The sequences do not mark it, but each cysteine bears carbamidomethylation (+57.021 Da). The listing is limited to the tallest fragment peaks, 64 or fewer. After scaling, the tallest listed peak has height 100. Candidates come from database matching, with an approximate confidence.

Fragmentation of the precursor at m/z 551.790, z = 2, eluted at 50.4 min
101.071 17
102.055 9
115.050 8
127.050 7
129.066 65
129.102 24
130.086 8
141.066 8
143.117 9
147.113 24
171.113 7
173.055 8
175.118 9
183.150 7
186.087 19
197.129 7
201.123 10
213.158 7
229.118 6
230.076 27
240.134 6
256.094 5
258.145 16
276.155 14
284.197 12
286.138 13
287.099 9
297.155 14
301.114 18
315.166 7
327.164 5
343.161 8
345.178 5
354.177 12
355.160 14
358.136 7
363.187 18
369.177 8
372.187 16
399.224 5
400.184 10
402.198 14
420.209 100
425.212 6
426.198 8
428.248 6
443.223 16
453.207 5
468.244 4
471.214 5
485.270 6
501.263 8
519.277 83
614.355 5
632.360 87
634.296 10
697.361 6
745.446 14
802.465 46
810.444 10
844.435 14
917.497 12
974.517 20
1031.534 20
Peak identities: 147.113 [y1 +K], 276.155 [y2 +E], 363.187 [y3 +S], 420.209 [y4 +G], 519.277 [y5 +V], 632.360 [y6 +L], 745.446 [y7 +L], 802.465 [y8 +G], 917.497 [y9 +D], 974.517 [y10 +G], 1031.534 [y11 +G], 129.066 [b2 +AG], 186.087 [b3 +G], 301.114 [b4 +D], 358.136 [b5 +G], 471.214 [b6 +L], 129.102 [y1-H2O], 130.086 [y1-NH3], 258.145 [y2-H2O], 345.178 [y3-H2O], 402.198 [y4-H2O], 501.263 [y5-H2O], 614.355 [y6-H2O], 453.207 [b6-H2O], 101.071 [a2], 443.223 [a6], 115.050 [int(GG)], 143.117 [int(GL-CO)], 171.113 [int(GL)], 173.055 [int(GD)], 213.158 [int(LV)], 230.076 [int(GGD)], 284.197 [int(GLL)], 286.138 [int(DGL)], 287.099 [int(GGDG)], 343.161 [int(GDGL)], 399.224 [int(DGLL)], 102.055 [Imm-E]
ID: AGGDGLLVGSEK [confident]
Mods: none
Calculated monoisotopic mass: 1101.5666 Da
Cleavages seen: 11 of 11

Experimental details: Source species: Homo sapiens. Ion dissociation was performed by HCD.